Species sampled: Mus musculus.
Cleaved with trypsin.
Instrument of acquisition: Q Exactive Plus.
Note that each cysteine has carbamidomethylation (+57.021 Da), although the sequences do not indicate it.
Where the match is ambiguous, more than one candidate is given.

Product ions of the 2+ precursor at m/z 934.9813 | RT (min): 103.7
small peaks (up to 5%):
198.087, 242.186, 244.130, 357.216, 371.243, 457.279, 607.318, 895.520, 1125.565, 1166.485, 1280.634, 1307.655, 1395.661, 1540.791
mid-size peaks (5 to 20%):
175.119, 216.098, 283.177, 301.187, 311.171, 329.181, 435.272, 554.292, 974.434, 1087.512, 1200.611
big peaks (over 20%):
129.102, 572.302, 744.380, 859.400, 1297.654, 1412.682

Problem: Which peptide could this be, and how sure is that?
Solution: AGSLKDPLLDDHGDFIR
Certainty: confident, 99%

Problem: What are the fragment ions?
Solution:
175.119: y1+
198.087: b3-H2O+
216.098: b3+
242.186: int(LK)
244.130: int(KD)
301.187: a4+
311.171: b4-H2O+
329.181: b4+
357.216: int(LKD)
435.272: y3+
457.279: b5+
554.292: b6-H2O+
572.302: b6+
607.318: y5+
744.380: y6+
859.400: y7+
895.520: b9+
974.434: y8+
1087.512: y9+
1125.565: b11+
1200.611: y10+
1280.634: y11-NH3+
1297.654: y11+
1395.661: y12-NH3+
1412.682: y12+
1540.791: y13+

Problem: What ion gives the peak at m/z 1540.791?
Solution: The peak at m/z 1540.791 is y13+: the last 13 residues (KDPLLDDHGDFIR), charge 1+.

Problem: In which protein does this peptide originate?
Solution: Unconventional myosin-VI (Myo6, Q64331), residues 303 to 319.

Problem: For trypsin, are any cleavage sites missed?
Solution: It contains 1, located after K5.

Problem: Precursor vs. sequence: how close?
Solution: Taking 934.9787 as the calculated m/z, the error equals +2.8 ppm.